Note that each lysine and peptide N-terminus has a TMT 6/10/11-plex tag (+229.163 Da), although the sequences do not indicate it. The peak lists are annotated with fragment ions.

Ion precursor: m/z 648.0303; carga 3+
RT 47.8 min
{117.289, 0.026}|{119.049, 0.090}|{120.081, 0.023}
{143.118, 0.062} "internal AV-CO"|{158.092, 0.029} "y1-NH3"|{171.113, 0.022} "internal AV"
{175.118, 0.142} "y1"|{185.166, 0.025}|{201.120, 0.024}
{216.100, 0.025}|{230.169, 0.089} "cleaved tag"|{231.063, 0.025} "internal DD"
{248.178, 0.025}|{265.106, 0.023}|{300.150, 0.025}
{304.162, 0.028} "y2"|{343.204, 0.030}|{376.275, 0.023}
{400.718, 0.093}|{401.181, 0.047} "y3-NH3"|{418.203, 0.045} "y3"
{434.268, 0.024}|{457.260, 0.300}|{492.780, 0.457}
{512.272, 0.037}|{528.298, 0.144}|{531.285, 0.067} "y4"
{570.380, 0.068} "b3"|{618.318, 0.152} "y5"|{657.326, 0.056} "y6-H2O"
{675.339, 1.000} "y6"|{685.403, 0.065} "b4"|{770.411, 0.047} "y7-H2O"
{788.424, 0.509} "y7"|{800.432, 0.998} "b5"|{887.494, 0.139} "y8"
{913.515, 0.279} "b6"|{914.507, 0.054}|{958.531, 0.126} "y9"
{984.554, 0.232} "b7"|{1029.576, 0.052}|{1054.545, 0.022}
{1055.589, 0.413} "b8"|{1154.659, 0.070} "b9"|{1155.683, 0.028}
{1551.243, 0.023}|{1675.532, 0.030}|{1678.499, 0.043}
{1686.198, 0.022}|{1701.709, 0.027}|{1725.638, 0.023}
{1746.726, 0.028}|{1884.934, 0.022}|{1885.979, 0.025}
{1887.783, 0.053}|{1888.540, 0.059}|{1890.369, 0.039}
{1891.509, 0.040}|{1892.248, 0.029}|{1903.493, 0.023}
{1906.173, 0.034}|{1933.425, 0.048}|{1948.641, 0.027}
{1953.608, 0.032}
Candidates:
#1 LNLDDLAAVLGSLNER (probable, 90%)
Modifications: only the fixed ones
Theoretical neutral mass: 1941.0734 Da
Bonds covered: 13 of 15
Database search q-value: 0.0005
Residues whose order the peaks leave open: L1-L3

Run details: Digestion protease: trypsin. The peptide ions were fragmented by HCD.